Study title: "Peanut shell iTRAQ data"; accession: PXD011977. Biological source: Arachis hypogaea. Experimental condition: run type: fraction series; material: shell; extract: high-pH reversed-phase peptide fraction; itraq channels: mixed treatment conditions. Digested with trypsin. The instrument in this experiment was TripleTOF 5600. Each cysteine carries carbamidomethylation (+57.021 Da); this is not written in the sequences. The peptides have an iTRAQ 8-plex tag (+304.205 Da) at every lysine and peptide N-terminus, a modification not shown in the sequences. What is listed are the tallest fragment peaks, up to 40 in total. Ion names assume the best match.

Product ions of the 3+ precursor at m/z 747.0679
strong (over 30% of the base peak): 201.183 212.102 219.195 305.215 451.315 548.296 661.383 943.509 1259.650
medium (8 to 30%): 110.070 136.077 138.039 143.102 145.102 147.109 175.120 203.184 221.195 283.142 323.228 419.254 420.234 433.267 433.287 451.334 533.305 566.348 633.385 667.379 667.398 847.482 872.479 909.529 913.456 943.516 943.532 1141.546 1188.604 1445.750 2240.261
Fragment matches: 451.315 (y1), 566.348 (y2), 667.398 (y3), 909.529 (y5), 433.267 (b1), 548.296 (b2), 661.383 (b3), 872.479 (b5), 943.516 (b6), 1188.604 (b8), 1259.650 (b9), 633.385 (a3), 212.102 (int(PN)), 283.142 (int(PNA)), 305.215 (tag ion)
Peptide matches:
1) QDLPNAMNAAEITDK - 99%
Modified residues: only the fixed ones
Calculated monoisotopic mass: 2238.1776 Da
Precursor error: +1.9 ppm
Bond coverage: 11 of 14
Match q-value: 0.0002
Observed mass: 2238.182 Da
Stretches of unproven order: P4-N5, M7-N8, E11-I12